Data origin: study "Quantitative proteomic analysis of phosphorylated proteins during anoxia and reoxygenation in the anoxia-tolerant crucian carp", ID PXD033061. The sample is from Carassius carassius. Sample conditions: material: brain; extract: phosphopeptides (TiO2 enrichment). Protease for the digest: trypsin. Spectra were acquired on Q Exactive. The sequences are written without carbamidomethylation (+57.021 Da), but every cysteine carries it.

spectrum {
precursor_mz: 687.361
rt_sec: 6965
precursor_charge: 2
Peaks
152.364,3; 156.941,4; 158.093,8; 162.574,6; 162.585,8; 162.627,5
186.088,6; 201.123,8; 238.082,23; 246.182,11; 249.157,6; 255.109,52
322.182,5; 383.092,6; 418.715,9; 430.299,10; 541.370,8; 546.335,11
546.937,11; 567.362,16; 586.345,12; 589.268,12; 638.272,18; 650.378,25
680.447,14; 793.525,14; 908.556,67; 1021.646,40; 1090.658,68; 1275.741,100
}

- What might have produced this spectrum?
  NAS(+79.97)IDILHAIVK (confident)

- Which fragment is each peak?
  y(2)+ (246.182); y(4)+ (430.299); y(5)+ (567.362); y(6)+ (680.447); y(7)+ (793.525); y(8)+ (908.556); y(9)+ (1021.646); b(2)+ (186.088); y(10)-H3PO4+ (1090.658); b(3)-H3PO4+ (255.109); a(2)+ (158.093)

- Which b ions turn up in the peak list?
  b2.

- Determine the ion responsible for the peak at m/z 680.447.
  The peak at m/z 680.447 belongs to y(6)+, i.e. the last 6 residues (LHAIVK), charge 1+.

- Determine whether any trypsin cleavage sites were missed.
  None.